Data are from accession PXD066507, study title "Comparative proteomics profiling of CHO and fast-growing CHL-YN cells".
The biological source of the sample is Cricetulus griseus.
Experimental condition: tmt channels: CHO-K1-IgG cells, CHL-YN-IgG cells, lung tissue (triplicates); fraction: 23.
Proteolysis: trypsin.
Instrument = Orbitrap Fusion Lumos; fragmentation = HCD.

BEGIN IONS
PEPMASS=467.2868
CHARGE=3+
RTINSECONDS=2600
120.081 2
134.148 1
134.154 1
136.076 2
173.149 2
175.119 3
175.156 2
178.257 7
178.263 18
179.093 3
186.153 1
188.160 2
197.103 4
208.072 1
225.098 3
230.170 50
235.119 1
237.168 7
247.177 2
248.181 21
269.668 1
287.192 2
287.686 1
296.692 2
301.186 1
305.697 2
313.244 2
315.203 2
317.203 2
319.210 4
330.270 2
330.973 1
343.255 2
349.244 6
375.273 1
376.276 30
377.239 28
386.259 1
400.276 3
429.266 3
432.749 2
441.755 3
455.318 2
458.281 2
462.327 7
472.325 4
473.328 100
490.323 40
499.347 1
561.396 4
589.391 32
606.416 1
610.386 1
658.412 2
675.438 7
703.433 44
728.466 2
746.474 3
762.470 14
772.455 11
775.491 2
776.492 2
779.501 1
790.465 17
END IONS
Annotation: y1 at 376.276 | y2 at 473.328 | y2^2 at 237.168 | y3 at 610.386 | y3^2 at 305.697 | b1 at 377.239 | b2 at 490.323 | b3 at 589.391 | b4 at 703.433 | b5 at 790.465 | y2-H2O at 455.318 | b5-H2O at 772.455 | a1 at 349.244 | a2 at 462.327 | a3 at 561.396 | a4 at 675.438 | a5 at 762.470 | SH-CO internal at 197.103 | SH internal at 225.098 | HP internal at 235.119 | imm F at 120.081 | whole tag at 230.170
Peptide: (tmt)-FIVNSHPK(tmt) (prob. 99%)
Elemental formula: C60[13C]8H108N14[15N]2O15
Intensity explained: 77%
Bonds covered: 7 of 7
Observed mass: 1398.839 Da
Residues the ladder does not order: none